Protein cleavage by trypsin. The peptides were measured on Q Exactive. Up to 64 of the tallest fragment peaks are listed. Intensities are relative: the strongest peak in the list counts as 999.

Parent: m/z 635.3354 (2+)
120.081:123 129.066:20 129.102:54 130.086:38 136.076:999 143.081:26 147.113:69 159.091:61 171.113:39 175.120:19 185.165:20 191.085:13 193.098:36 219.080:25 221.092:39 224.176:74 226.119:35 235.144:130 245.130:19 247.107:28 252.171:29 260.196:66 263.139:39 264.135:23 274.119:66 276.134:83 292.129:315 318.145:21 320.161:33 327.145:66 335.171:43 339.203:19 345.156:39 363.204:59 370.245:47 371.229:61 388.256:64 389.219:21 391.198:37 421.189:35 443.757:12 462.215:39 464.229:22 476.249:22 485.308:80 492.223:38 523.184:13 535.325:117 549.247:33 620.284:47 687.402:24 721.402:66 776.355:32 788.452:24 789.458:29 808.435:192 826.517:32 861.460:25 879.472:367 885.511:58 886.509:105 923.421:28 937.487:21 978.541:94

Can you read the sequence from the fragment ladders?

Charge 2+ and m/z 635.3354 put the neutral mass of the precursor at 1268.656 Da.

Start at 19.018 (water plus a proton) and follow the y series from the C-terminus:
y1 147.113: +128.095 = K
y2 260.196: +113.083 = L/I
y3 388.256: +128.060 = Q
y4 535.325: +147.069 = F
y5 721.402: +186.077 = W
y6 808.435: +87.033 = S
y7 879.472: +71.037 = A
y8 978.541: +99.069 = V
From the final y ion to the full peptide (MH+): 291.12 = a gap that may be Q + Y (this step gives no order)

Start at 1.007 (a proton) and follow the b series from the N-terminus:
b(n) 129.066: +128.059 = a gap that may be Q, or A + G (this step gives no order)
b(n) 292.129: +163.063 = Y
b(n) 391.198: +99.069 = V

The steps fix <gap 128.059>YVASWFQLK, where a mass stands for residues that they leave open. Mass does not tell L from I, so L stands for either.

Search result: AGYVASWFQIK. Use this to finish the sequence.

AG accounts for the 128.059 gap (calc. 128.059).
The whole peptide comes to 1268.655 Da, against 1268.656 measured.

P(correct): 99%
Ions assigned: imm. Y = 136.076; y7 = 879.472; b3 = 292.129; y6 = 808.435; int YV-CO = 235.144; imm. F = 120.081; y4 = 535.325; y8 = 978.541; int FQ = 276.134; y1 = 147.113; y2 = 260.196; int ASW-H2O = 327.145; y5 = 721.402; b3-H2O = 274.119; y3 = 388.256; y3-NH3 = 371.229; imm. W = 159.091; a4 = 363.204; y1-H2O = 129.102; y3-H2O = 370.245; int WFQ = 462.215; int VA = 171.113; int ASW = 345.156; int GY = 221.092; int YV = 263.139; y1-NH3 = 130.086; int ASWF = 492.223; b4 = 391.198; int GY-CO = 193.098; int SWF = 421.189; int GYV = 320.161; int SWFQ = 549.247; y7-H2O = 861.460; a3 = 264.135; int FQI = 389.219; b2 = 129.066